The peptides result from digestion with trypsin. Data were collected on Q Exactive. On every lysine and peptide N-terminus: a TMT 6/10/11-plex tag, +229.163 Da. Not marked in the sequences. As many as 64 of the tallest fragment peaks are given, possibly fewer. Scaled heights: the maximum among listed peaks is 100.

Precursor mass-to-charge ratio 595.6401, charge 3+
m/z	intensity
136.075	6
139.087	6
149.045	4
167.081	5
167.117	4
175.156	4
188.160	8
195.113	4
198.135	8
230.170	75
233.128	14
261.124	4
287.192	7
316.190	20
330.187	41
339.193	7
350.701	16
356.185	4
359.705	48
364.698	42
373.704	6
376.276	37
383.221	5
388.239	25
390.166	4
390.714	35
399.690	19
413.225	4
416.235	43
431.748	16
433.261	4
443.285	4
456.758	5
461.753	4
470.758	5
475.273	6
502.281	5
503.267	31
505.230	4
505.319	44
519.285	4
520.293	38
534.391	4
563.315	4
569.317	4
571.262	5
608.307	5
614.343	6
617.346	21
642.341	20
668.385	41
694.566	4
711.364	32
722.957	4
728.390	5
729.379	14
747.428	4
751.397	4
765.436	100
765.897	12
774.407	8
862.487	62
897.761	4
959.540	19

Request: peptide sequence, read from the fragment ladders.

The precursor at m/z 595.6401 with charge 3+ has a neutral mass of 1783.898 Da.

y-ion series, C-terminus onward, starting at 19.018 (water plus a proton):
y1 376.276: +357.258 = K(+229.16)
y2 505.319: +129.043 = E
y3 668.385: +163.066 = Y
y4 765.436: +97.051 = P
y5 862.487: +97.051 = P
y6 959.540: +97.053 = P
Remaining mass between the last y ion and MH+: 825.37 = an unread stretch

b ladder, starting at 1.007 for a proton, read from the N-terminus:
b1 287.192: +286.185 = G with the terminal +229.16
b2 416.235: +129.043 = E
b3 503.267: +87.032 = S

Joining the ladders at b 503.267 and y 959.540: 323.11 = an unread stretch

Combined: GES[gap 323.11]PPPYEK. These steps give only the mass of each gap.

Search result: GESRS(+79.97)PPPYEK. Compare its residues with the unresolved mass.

RS(+79.97) accounts for the 323.11 gap (calc. 323.099).
Calculated mass 1783.891 Da; observed 1783.898 Da.

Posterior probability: 0.99
Assignments:
136.08	immonium Y
167.12	internal-PP-CO
195.11	internal-PP
230.17	whole tag
233.13	internal-PY-CO
261.12	internal-PY
287.19	b1
330.19	b4²⁺
364.70	b5-H3PO4²⁺
376.28	y1
383.22	y4²⁺
388.24	a2
390.17	internal-PYE
413.23	b6-H3PO4²⁺
416.24	b2
431.75	y5²⁺
461.75	b7-H3PO4²⁺
475.27	a3
503.27	b3
505.32	y2
642.34	b4-NH3
668.39	y3
728.39	b5-H3PO4
747.43	y4-H2O
765.44	y4
862.49	y5
959.54	y6